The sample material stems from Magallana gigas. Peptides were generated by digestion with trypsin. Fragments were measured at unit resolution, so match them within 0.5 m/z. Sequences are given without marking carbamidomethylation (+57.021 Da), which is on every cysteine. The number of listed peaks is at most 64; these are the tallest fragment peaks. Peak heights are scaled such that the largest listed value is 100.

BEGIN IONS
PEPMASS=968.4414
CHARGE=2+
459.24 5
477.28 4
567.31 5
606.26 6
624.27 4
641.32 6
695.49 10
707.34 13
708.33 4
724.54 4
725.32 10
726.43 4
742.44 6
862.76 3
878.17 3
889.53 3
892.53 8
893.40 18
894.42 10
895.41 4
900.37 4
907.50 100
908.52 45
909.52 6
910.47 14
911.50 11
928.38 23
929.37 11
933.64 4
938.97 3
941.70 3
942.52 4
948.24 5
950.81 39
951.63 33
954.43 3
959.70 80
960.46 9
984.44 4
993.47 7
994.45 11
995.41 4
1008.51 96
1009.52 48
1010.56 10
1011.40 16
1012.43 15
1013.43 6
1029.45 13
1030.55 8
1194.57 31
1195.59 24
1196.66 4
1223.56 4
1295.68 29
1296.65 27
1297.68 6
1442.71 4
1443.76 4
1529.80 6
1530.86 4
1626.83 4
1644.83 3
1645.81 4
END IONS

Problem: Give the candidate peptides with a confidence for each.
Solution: QYDSFTWTPDQTGVYK
Assignment confidence: high

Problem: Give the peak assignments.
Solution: 477.28 (b4-NH3), 567.31 (y5), 624.27 (b5-NH3), 641.32 (b5), 695.49 (y6), 725.32 (b6-NH3), 726.43 (b6-NH3+i), 742.44 (b6), 889.53 (y8-H2O), 900.37 (a7), 907.50 (y8), 908.52 (y8+i), 910.47 (b7-H2O), 928.38 (b7), 929.37 (b7+i), 959.70 (precursor-H2O^2), 1008.51 (y9), 1009.52 (y9+i), 1011.40 (b8-H2O), 1029.45 (b8), 1030.55 (b8+i), 1194.57 (y10), 1195.59 (y10+i), 1223.56 (b10-H2O), 1295.68 (y11), 1296.65 (y11+i), 1442.71 (y12), 1443.76 (y12+i), 1529.80 (y13), 1530.86 (y13+i), 1644.83 (y14), 1645.81 (y14+i)

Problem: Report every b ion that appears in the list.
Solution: b5, b6, b7 and b8.

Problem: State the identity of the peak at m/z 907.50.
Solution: The peak at m/z 907.50 is y8: the last 8 residues (PDQTGVYK), charge 1+.

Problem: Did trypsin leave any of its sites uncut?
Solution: Count: 0.

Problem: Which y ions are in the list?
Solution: y5, y6, y8, y9, y10, y11, y12, y13 and y14.